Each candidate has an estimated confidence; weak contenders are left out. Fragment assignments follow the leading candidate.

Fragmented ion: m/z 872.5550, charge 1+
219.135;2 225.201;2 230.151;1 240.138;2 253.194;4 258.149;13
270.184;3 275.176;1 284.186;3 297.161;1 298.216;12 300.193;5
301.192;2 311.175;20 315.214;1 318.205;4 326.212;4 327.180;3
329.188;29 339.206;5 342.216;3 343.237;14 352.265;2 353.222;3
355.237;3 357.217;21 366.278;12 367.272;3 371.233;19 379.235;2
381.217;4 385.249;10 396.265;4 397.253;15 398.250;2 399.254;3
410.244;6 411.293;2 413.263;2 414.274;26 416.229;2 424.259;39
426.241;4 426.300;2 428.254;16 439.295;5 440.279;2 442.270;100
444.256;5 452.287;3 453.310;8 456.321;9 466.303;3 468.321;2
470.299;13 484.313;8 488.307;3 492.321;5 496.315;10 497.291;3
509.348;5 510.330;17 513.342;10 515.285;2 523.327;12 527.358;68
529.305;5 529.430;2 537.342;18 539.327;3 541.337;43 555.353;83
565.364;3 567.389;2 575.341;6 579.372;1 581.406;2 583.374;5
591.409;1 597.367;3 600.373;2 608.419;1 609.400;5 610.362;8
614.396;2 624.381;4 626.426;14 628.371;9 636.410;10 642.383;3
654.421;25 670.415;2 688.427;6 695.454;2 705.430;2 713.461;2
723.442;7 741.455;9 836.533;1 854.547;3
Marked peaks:
y2: 219.135
y3: 318.205
y5: 488.307
y6: 575.341
y7: 688.427
b3: 298.216
b4: 385.249
b5: 442.270
b6: 555.353
b7: 654.421
b8: 741.455
y3-H2O: 300.193
y5-H2O: 470.299
y7-H2O: 670.415
b5-H2O: 424.259
b6-H2O: 537.342
b7-H2O: 636.410
b8-H2O: 723.442
a5: 414.274
a6: 527.358
a7: 626.426
a8: 713.461
precursor-H2O: 854.547
int(LSG-H2O): 240.138
int(LSG): 258.149
int(GIV): 270.184
int(SGIV): 357.217
int(LLSG): 371.233
y3-H2O iso1: 301.192
Peptide candidates:
- ALLSGIVSI (near certain, 99%)
Mods: none; Formula: C40H73N9O12; Calculated mass: 871.5379 Da; Precursor error: +11.3 ppm; Share of listed intensity explained: 57%; Bonds covered: 7 of 8; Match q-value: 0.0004; Precursor neutral mass: 871.548 Da; Residues whose order the peaks leave open: A1-L2

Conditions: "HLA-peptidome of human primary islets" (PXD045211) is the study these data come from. Sampled organism(s): Homo sapiens. The sample: material: pancreatic islets; clinical group: non-diabetic donor; treatment: none (untreated); extract: HLA class I-bound peptides (W6/32 immunoprecipitation). Digestion enzyme: none used. Analysis was carried out on timsTOF SCP.